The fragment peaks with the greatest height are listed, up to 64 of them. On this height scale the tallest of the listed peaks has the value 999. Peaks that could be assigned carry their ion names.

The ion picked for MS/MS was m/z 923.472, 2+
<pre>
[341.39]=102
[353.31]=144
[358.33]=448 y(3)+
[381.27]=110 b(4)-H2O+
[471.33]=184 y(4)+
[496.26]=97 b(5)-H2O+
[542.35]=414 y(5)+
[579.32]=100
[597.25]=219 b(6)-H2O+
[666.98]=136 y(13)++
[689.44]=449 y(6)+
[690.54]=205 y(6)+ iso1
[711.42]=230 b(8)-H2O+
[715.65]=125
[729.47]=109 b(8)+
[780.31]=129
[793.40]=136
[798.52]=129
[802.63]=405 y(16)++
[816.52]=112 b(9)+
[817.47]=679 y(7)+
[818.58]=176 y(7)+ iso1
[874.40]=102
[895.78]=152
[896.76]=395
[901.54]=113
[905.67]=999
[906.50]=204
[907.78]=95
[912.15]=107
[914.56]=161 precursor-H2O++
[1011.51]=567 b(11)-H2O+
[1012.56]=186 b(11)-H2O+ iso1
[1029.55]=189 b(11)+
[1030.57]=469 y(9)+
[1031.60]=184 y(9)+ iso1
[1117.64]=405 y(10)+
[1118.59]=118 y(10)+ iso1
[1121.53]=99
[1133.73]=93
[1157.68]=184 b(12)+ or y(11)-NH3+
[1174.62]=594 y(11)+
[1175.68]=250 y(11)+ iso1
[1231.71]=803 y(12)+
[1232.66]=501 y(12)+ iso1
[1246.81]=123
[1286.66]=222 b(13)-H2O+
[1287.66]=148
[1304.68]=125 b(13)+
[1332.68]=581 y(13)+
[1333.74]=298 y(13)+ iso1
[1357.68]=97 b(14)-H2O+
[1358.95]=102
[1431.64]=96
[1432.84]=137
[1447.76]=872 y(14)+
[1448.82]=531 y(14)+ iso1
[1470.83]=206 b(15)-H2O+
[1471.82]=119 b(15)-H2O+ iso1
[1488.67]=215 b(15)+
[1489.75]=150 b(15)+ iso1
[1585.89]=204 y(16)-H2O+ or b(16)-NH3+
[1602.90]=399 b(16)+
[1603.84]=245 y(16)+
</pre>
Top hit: EIGVDTGGSNVQFALNPK
How sure: 0.99
PTMs: none
Bond coverage: 13 of 17
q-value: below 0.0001
Precursor neutral mass: 1844.929 Da

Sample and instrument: Species listed for the study: Bathymodiolus thermophilus and Bathymodiolus azoricus. Conditions of this sample: material: gill tissue. The digestion used trypsin. Fragment tolerance: 0.5 m/z.